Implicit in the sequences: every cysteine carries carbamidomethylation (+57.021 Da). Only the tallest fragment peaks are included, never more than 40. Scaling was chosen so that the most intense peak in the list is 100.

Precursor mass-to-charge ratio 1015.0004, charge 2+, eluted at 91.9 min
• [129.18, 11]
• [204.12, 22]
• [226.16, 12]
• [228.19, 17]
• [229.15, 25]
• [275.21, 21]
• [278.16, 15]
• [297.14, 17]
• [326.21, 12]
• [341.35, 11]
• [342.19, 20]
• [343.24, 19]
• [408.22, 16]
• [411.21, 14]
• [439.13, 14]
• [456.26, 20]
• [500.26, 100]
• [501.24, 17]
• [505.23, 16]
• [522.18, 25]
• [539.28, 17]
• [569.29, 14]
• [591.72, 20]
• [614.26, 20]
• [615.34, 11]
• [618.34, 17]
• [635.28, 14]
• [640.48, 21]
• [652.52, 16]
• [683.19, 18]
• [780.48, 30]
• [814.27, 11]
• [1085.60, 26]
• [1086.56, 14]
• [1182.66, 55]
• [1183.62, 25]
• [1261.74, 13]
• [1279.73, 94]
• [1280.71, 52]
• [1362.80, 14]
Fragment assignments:
- y2, 204.12
- y3, 275.21
- y6, 500.26
- y7, 614.26
- y12, 1085.60
- y13, 1182.66
- y14, 1279.73
- y14²⁺, 640.48
- b2, 228.19
- b3, 342.19
- b4, 456.26
- b5, 569.29
- y1-H2O, 129.18
- y14-H2O, 1261.74
- y15-H3PO4, 1362.80
- b4-NH3, 439.13
- b6-H3PO4, 652.52
- y6 iso1, 501.24
- y7 iso1, 615.34
- y12 iso1, 1086.56
- y13 iso1, 1183.62
- y14 iso1, 1280.71
Best candidate: INNNIT[Phospho]PPPSSSLNPGAAGK (0.99)
Modifications: phosphorylation on T6 | Elemental formula: C83H138N25O32P | Monoisotopic mass: 2027.9677 Da | Backbone bonds with an ion: 11 of 19 | Measured neutral mass: 2027.986 Da

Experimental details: The biological source of the sample is Saccharomyces cerevisiae. Protease: trypsin. Measured on Orbitrap Fusion Lumos. Fragment masses are of low resolution, good to about 0.5 m/z.